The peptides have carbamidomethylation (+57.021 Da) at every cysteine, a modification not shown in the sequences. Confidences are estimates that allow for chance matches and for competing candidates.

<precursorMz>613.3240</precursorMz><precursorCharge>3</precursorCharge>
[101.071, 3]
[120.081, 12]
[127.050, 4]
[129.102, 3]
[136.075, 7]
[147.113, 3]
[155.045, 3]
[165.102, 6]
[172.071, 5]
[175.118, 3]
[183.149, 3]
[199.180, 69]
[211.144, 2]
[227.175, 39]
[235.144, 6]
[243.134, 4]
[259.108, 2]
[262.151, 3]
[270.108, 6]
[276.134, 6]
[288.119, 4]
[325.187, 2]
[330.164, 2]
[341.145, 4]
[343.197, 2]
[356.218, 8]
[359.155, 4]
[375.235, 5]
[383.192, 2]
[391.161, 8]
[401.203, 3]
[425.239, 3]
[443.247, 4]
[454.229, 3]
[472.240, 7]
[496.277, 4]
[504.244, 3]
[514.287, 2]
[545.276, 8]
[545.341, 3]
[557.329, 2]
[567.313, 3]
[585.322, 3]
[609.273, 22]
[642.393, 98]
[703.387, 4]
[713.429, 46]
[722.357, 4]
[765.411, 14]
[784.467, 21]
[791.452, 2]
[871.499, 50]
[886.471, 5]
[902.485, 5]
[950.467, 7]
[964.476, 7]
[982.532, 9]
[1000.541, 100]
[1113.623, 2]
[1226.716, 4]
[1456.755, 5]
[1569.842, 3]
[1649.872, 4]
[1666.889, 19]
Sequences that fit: {"GNPLLNHQAQPTSFSVK": 0.90}
Modifications: none
Molecular formula: C81H128N24O25
Bonds covered: 6 of 16
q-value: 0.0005
Observed mass: 1836.950 Da
Residues the ladder does not order: G1-N2, L5-Q10, P11-T12, S13-V16
Explained peaks: 101.071 -> immonium Q, 120.081 -> immonium F, 129.102 -> y_1-H2O, 147.113 -> y_1, 155.045 -> b_2-NH3, 172.071 -> b_2, 567.313 -> y_5, 765.411 -> y_7, 1456.755 -> y_13, 1569.842 -> y_14, 1649.872 -> y_15-NH3, 1666.889 -> y_15

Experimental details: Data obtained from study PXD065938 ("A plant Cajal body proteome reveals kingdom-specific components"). The biological material was derived from Nicotiana benthamiana. Conditions of this sample: material: leaf nuclear fractions and isolated Cajal bodies; extract: fluorescence-activated sorted nuclei and particles, crosslink reversed; method: label-free, Orbitrap Exploris 480, top20 HCD; pooled peak list. Digestion was done with trypsin. Fragment peaks have been charge-reduced to 1+ wherever their charge could be determined.